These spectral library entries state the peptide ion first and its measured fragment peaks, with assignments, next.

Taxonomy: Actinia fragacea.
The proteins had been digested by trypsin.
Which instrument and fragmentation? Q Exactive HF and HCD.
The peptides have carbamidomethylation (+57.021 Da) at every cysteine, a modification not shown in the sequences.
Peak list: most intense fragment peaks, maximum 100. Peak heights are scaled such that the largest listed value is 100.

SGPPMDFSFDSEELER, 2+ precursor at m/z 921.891
102.055 : 7 = immonium E
127.086 : 8
136.075 : 6
174.431 : 5
175.118 : 11 = y1
210.220 : 34
218.066 : 5
242.112 : 13 = b3
273.558 : 6
303.783 : 13
304.160 : 6 = y2
320.132 : 6
326.153 : 7 = int. PPM
398.391 : 6
441.178 : 21 = int. PPMD
470.203 : 7 = b5
613.658 : 5
643.351 : 6
762.355 : 20 = y6
840.856 : 7 = y14-18(2+)
849.867 : 100 = y14(2+)
877.385 : 15 = y7
1024.451 : 14 = y8
1040.507 : 8
1072.078 : 6
1111.481 : 16 = y9
1216.589 : 8
1258.560 : 29 = y10
1373.571 : 23 = y11
1504.613 : 13 = y12
1601.664 : 38 = y13
Estimated probability: 99%

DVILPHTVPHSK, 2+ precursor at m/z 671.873
100.273 : 4
100.385 : 2
110.071 : 5 = immonium H
129.102 : 4 = y1-18
130.086 : 1 = y1-17
136.075 : 2
138.144 : 1
147.112 : 4 = y1
151.259 : 1
166.061 : 4
179.901 : 1
180.737 : 1
185.164 : 1 = int. VI-28
187.107 : 25 = a2
199.180 : 6 = int. IL-28
207.113 : 1
207.123 : 3 = int. PH-28
210.860 : 2
210.873 : 4
211.143 : 1 = int. LP
213.159 : 2 = int. VI
215.102 : 75 = b2
216.134 : 3 = y2-18
217.808 : 1
225.614 : 1
227.174 : 3 = int. IL
233.143 : 1
234.144 : 14 = y2
235.118 : 25 = int. PH
239.113 : 1 = int. HT
249.282 : 1
272.171 : 4
283.164 : 8
298.212 : 1
300.190 : 6 = a3
303.780 : 2
312.154 : 1
318.155 : 2 = int. PHT-18
322.150 : 2 = int. PHS
328.185 : 78 = b3
336.164 : 2 = int. PHT
340.161 : 2
345.206 : 1
348.166 : 2
353.190 : 1 = y3-18
354.237 : 2
371.201 : 6 = y3
378.690 : 3
381.185 : 1
385.205 : 1
385.711 : 1
391.208 : 2
394.212 : 6 = y7-18(2+)
403.217 : 19 = y7(2+)
407.237 : 1
408.210 : 2
413.275 : 1 = a4
417.223 : 8
435.233 : 10 = int. PHTV
441.268 : 4 = b4
442.739 : 16 = y8-18(2+)
450.243 : 11 = y4-18
451.744 : 45 = y8(2+)
451.780 : 2
468.254 : 66 = y4
499.278 : 3 = y9-18(2+)
508.285 : 7 = y9(2+)
530.306 : 1
541.310 : 1
548.316 : 3
555.307 : 2 = b10(2+)
564.827 : 3 = y10(2+)
567.321 : 4 = y5
643.357 : 3
647.379 : 1
650.360 : 3 = y6-18
651.339 : 1 = y6-17
662.868 : 2 = parent-18(2+)
668.369 : 18 = y6
669.345 : 4 = int. PHTVPH
675.376 : 2 = b6
738.363 : 2
756.373 : 3
774.386 : 6
776.428 : 2 = b7
787.420 : 3 = y7-18
805.428 : 12 = y7
857.485 : 3 = b8-18
866.458 : 1
875.492 : 4 = b8
884.469 : 14 = y8-18
902.480 : 100 = y8
954.770 : 1
972.545 : 1 = b9
997.548 : 2 = y9-18
1015.563 : 13 = y9
1109.602 : 3 = b10
1128.643 : 5 = y10
Estimated probability: 99%

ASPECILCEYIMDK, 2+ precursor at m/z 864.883
108.719 : 24
120.080 : 33
121.750 : 20
129.102 : 31 = y1-18
136.075 : 38 = immonium Y
136.699 : 27
142.013 : 26
157.902 : 23
159.091 : 85
167.854 : 25
177.876 : 27
185.563 : 23
198.671 : 21
210.655 : 23
212.696 : 21
227.087 : 26
227.102 : 81
231.382 : 25
262.139 : 51 = y2
274.122 : 23
303.774 : 40
303.791 : 29
304.004 : 28
319.223 : 24
387.131 : 93 = int. PEC
393.178 : 49 = y3
403.163 : 36 = int. ECI
471.215 : 55
500.214 : 44 = int. PECI
506.261 : 38 = y4
584.299 : 27
614.718 : 26
652.282 : 28
785.843 : 77 = y12(2+)
888.407 : 27
958.393 : 90 = y7
960.452 : 37
1030.491 : 47
1071.475 : 100 = y8
1144.566 : 42
1184.558 : 50 = y9
1344.590 : 66 = y10
1474.610 : 32
Estimated probability: 99%

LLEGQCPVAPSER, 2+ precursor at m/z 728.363
100.371 : 3
101.071 : 3 = immonium Q
105.844 : 3
109.511 : 3
119.202 : 3
124.731 : 3
129.102 : 8
136.075 : 5
141.471 : 3
145.823 : 3
147.112 : 9
157.133 : 21
175.118 : 7 = y1
182.110 : 9
185.128 : 11
186.087 : 4
197.128 : 3
199.070 : 3
199.180 : 25 = a2
200.102 : 4
203.885 : 3
204.097 : 4
204.132 : 4
210.865 : 12
215.137 : 3
227.174 : 16 = b2
228.134 : 13
242.149 : 3
242.184 : 3
259.092 : 4
260.196 : 21
271.139 : 9
271.175 : 6
297.118 : 7 = int. EGQ-18
299.170 : 28
303.787 : 4
314.145 : 4
315.128 : 3 = int. EGQ
315.165 : 4
317.218 : 4
341.217 : 10
342.212 : 17
353.217 : 6
359.263 : 26
370.180 : 6
370.207 : 90
388.254 : 7
398.238 : 12
412.254 : 8
424.253 : 17
430.300 : 10
438.270 : 4
441.248 : 4
441.280 : 28
446.259 : 4
452.248 : 3 = int. PVAPS
454.505 : 3
469.275 : 100
475.160 : 4 = int. EGQC
482.685 : 3
483.291 : 22
483.325 : 4
487.222 : 4
487.321 : 18
488.243 : 29 = y4
501.336 : 5
511.320 : 6
537.337 : 7
554.364 : 12
558.359 : 29
559.280 : 13 = y5
562.760 : 3
582.358 : 27
700.403 : 4
755.400 : 64 = y7
755.477 : 3
915.427 : 26 = y8
926.443 : 4
1013.474 : 7
1043.495 : 4 = y9
1100.511 : 19 = y10
1142.520 : 4
1212.536 : 5 = y11-17
1229.548 : 16 = y11
1271.557 : 8
1492.758 : 3
Estimated probability: 99%

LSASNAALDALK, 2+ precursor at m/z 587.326
102.055 : 10
104.053 : 5
110.071 : 8
120.080 : 47
125.107 : 11
128.107 : 6
129.102 : 31 = y1-18
130.086 : 18 = y1-17
131.081 : 36 = int. SA-28
136.075 : 15
141.065 : 11 = int. SA-18
147.112 : 49 = y1
155.117 : 14
157.133 : 6 = int. AL-28
159.076 : 45 = int. SA
165.102 : 14
173.128 : 87 = a2
175.118 : 8
183.112 : 100 = b2-18
185.128 : 8 = int. AL
186.086 : 10 = int. NA
187.071 : 24 = int. DA
199.071 : 6
201.122 : 87 = b2
202.081 : 14 = int. SN
209.128 : 8
209.897 : 11
213.086 : 6
217.081 : 6
217.133 : 6
228.097 : 6 = int. SAS-18
229.118 : 6 = int. LD
241.081 : 5
245.076 : 15
246.107 : 9 = int. SAS
253.117 : 5
254.149 : 48 = b3-18
255.107 : 6 = int. ASN-18
257.123 : 11 = int. NAA
260.196 : 26 = y2
272.159 : 9 = b3
273.118 : 20 = int. ASN
276.133 : 10
299.133 : 9
300.154 : 27 = int. ALD
316.112 : 5
316.672 : 6
326.144 : 7
327.128 : 6
331.233 : 45 = y3
341.179 : 13 = b4-18
344.155 : 22 = int. ASNA
360.102 : 12
371.191 : 23 = int. AALD
391.232 : 27
410.201 : 6
413.175 : 8
414.160 : 6
415.192 : 10
431.138 : 23
431.187 : 8
438.195 : 10
442.228 : 13
446.259 : 49 = y4
456.207 : 9 = b5-17
457.238 : 7
467.185 : 5
478.262 : 7 = y10-18(2+)
484.211 : 5
501.337 : 6
522.274 : 5 = y11-17(2+)
527.243 : 8 = b6-17
535.284 : 7
556.270 : 6
559.342 : 57 = y5
614.324 : 8
615.306 : 6 = b7
625.287 : 5
626.276 : 8
630.379 : 93 = y6
632.337 : 94
643.299 : 11
697.332 : 7
701.413 : 69 = y7
714.335 : 8
745.419 : 8
783.357 : 6
798.432 : 8 = y8-17
815.458 : 51 = y8
860.445 : 9
885.468 : 10 = y9-17
896.453 : 11
897.451 : 22
902.489 : 93 = y9
956.505 : 6 = y10-17
973.526 : 75 = y10
1042.542 : 8 = y11-18
1043.533 : 9 = y11-17
1060.558 : 81 = y11
1070.536 : 5
Estimated probability: 99%